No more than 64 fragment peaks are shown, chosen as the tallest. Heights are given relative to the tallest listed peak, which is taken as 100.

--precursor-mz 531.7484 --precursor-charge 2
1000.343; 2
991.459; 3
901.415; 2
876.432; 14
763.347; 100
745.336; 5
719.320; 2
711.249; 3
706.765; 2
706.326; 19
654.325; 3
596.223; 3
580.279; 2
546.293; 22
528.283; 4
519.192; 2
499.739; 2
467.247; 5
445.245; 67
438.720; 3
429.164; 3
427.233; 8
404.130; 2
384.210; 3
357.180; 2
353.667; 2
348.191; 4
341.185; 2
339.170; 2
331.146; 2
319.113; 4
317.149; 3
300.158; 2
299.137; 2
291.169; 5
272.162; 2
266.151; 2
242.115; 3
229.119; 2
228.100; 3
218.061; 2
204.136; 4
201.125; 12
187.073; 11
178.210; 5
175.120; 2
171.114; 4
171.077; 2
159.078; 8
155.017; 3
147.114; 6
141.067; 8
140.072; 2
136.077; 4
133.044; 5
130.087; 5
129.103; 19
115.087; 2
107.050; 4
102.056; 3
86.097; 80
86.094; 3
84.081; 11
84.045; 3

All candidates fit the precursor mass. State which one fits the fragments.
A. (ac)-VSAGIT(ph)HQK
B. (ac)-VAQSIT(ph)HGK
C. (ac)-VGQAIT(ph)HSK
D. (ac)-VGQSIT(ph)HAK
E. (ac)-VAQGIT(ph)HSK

It's A: (ac)-VSAGIT(ph)HQK. Matches (b and y ions) = 7 for A, 3 for B, 1 for C, 1 for D and 2 for E.

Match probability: 0.90
Peak identities: 763.35 = y6; 86.10 = imm L/I; 706.33 = y5; 129.10 = y1-18; 201.13 = a2; 84.08 = imm K-17; 159.08 = int(SA); 141.07 = int(SA-18); 147.11 = y1; 130.09 = y1-17; 745.34 = y6-18; 171.11 = int(GI); 84.05 = imm Q-17; 357.18 = b4; 353.67 = y5^2; 300.16 = b3; 339.17 = b4-18; 272.16 = a3; 229.12 = b2